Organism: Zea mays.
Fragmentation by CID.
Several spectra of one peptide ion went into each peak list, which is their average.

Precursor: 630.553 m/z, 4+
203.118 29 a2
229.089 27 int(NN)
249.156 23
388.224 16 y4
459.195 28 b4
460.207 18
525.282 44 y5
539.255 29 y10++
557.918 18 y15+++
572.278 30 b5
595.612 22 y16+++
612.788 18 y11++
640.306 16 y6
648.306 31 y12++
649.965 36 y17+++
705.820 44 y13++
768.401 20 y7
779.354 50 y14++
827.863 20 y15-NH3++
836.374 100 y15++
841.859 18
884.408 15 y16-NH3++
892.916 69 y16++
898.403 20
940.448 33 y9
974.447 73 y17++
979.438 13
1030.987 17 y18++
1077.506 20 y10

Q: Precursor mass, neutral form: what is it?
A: It is 2518.183 Da, since (m/z − 1.00728) × 4 gives that value.

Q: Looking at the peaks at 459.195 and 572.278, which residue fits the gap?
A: gap=113.083; residue=leucine or isoleucine (L/I); residue mass=113.084

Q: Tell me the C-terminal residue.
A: It is arginine (R).

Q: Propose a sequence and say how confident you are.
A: MVNNIYLNFDAFHGDKDHGGVR (prob. 99%)

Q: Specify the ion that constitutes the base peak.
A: The m/z 836.374 peak is y15++, meaning the last 15 residues (NFDAFHGDKDHGGVR), charge 2+.

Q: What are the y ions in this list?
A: y4, y5, y6, y7, y9, y10, y11, y12, y13, y14, y15, y16, y17 and y18.

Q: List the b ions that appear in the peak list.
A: b4 and b5.